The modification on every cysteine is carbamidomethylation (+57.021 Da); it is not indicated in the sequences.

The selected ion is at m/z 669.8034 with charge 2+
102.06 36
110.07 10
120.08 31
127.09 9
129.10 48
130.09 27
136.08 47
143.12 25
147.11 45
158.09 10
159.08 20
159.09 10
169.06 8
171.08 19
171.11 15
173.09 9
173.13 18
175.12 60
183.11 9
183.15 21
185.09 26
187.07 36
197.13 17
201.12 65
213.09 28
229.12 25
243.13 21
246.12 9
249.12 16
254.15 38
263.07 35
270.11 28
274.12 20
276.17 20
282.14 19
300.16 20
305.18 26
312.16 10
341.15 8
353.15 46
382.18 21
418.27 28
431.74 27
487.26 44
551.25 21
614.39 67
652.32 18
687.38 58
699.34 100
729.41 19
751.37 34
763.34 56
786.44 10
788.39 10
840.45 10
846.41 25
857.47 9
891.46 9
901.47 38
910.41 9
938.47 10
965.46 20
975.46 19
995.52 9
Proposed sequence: EGIEFPDGTM[+15.9949]AR (confident)
Mods: oxidation on M10 | Formula: C56H87N15O21S | Calculated monoisotopic mass: 1337.5922 Da | Precursor mass error: +0.1 ppm | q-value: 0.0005 | Source protein: Uncharacterized protein (PHATRDRAFT_4550, B7FVY2) | Protein positions: 188-199
Explained peaks:
mz,ion
102.06,a1
120.08,imm F
158.09,y1-NH3
159.08,a2
169.06,b2-H2O
175.12,y1
187.07,b2
270.11,int PDG
282.14,b3-H2O
300.16,b3
382.18,y7(2+)
487.26,int IEFP
551.25,y5
699.34,y7-CH4SO
763.34,y7
846.41,y8-CH4SO
910.41,y8
975.46,y9-CH4SO

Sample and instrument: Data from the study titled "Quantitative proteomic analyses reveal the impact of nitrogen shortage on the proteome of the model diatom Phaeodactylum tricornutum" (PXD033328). The sample originates from Phaeodactylum tricornutum. The sample: strain: Pt1 CCMP2561; material: cells; time: 7 days. The digest was prepared with trypsin. The mass spectrometer used was Q Exactive HF, with HCD as the fragmentation method.